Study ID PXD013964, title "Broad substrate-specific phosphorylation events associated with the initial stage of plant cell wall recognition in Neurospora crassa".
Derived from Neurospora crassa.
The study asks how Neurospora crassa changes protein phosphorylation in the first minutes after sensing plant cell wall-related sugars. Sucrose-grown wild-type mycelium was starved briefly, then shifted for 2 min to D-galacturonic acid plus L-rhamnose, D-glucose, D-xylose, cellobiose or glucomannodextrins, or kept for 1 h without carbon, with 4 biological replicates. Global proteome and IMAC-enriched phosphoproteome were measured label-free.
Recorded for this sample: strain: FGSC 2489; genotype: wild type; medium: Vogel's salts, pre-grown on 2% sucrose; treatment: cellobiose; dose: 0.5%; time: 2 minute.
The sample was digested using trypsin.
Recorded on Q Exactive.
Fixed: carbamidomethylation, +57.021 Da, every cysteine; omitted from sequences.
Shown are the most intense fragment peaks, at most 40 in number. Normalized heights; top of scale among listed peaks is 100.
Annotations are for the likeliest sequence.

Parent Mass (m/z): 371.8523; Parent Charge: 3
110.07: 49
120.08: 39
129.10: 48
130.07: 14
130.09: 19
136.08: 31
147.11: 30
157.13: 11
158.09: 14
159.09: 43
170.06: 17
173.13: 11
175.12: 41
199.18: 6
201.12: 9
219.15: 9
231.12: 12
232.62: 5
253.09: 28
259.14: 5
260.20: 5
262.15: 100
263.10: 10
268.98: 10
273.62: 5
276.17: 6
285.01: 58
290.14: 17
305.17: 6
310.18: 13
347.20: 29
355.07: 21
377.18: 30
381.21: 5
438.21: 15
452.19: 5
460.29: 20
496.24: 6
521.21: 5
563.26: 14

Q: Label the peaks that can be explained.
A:
175.12,y1 +R
262.15,y2 +S
377.18,y3 +D
563.26,y4 +W
438.21,b4
158.09,y1-17
273.62,y4-17^2
305.17,b3-18
110.07,immonium H
159.09,immonium W

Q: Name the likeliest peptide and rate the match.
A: GKHDLWDSR
Probability: 99%

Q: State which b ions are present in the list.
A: b4.

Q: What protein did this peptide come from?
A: 1,4-alpha-glucan-branching enzyme (NCU05429, V5IQZ6), residues 319 to 327.

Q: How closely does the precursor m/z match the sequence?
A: The calculated value is m/z 371.8527, and the resulting error is -1.1 ppm.

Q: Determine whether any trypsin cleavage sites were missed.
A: Cleavage did not occur after K2; the total is 1.